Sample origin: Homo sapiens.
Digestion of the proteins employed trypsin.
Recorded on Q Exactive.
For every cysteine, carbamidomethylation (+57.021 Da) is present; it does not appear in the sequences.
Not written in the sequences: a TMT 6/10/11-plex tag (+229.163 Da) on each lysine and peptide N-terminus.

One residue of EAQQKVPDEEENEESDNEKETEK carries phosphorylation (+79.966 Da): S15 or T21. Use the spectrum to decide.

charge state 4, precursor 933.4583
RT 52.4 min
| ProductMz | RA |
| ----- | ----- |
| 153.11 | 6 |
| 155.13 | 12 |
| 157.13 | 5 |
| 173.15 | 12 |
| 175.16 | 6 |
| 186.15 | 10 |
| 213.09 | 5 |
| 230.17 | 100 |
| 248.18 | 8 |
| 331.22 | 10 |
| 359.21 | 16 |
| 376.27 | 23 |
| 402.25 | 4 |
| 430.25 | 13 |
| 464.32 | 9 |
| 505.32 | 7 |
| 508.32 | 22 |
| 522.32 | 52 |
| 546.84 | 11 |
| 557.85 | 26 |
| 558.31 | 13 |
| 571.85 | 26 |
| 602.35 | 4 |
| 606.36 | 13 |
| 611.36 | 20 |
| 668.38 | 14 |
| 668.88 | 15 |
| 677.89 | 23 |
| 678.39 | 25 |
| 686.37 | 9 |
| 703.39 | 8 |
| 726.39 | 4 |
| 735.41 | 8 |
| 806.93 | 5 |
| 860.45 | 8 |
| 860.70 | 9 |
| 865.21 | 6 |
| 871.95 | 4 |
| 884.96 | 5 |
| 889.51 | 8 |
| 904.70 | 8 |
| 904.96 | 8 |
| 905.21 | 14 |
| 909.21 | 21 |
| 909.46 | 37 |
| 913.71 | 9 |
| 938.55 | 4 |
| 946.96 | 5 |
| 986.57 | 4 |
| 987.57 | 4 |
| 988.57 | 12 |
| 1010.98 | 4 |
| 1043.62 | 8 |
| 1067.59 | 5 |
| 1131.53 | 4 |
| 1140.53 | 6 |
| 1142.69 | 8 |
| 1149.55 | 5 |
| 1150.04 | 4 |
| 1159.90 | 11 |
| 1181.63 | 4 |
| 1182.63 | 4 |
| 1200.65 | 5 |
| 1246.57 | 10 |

Answer: S15 (EAQQKVPDEEENEES[+79.9663]DNEKETEK). y(3) at 606.36, y(6)^2 at 611.36 and y(7)^2 at 668.38 will fit S15 but will not fit T21.

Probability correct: 99%
Annotation: 376.27 y(1), 505.32 y(2), 606.36 y(3), 735.41 y(4), 546.84 y(5)^2, 611.36 y(6)^2, 668.38 y(7)^2, 359.21 b(1), 430.25 b(2), 558.31 b(3), 686.37 b(4), 1043.62 b(5), 522.32 b(5)^2, 1142.69 b(6), 571.85 b(6)^2, 677.89 b(8)^2, 806.93 b(10)^2, 602.35 y(6)-H2O^2, 1010.98 y(13)-H3PO4^2, 1149.55 b(16)-H3PO4^2, 331.22 a(1), 402.25 a(2), 213.09 internal PD, 230.17 whole tag, 668.88 y(7)^2 13C, 678.39 b(8)^2 13C